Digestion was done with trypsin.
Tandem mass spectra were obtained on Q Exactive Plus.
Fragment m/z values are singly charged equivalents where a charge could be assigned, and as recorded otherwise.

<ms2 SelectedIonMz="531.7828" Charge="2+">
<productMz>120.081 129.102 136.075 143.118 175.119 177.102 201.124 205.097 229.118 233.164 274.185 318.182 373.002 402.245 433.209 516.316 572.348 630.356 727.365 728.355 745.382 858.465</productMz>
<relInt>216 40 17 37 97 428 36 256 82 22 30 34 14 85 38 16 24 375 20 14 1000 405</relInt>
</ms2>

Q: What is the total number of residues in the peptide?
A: It contains 9 residues.

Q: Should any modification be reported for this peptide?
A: No, none.

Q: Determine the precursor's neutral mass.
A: 1061.551 Da, found by subtracting 1.00728 from the m/z and multiplying the difference by 2.

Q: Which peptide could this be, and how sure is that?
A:
1) GFIDVEQVR (high)

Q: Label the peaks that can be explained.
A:
| m/z | ion |
|---|---|
| 745.38 | y6 |
| 177.10 | a2 |
| 858.47 | y7 |
| 630.36 | y5 |
| 205.10 | b2 |
| 120.08 | Imm-F |
| 175.12 | y1 |
| 402.25 | y3 |
| 229.12 | int ID |
| 433.21 | b4 |
| 201.12 | int ID-CO |
| 318.18 | b3 |
| 274.19 | y2 |
| 727.37 | y6-H2O |
| 728.36 | y6-NH3 |

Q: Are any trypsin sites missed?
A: Zero.

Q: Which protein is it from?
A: Glucose-1-phosphate thymidylyltransferase 1 (rfbA, P37744), residues 262 to 270.

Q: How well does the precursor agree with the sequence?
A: Error +0.5 ppm vs. calculated m/z 531.7826.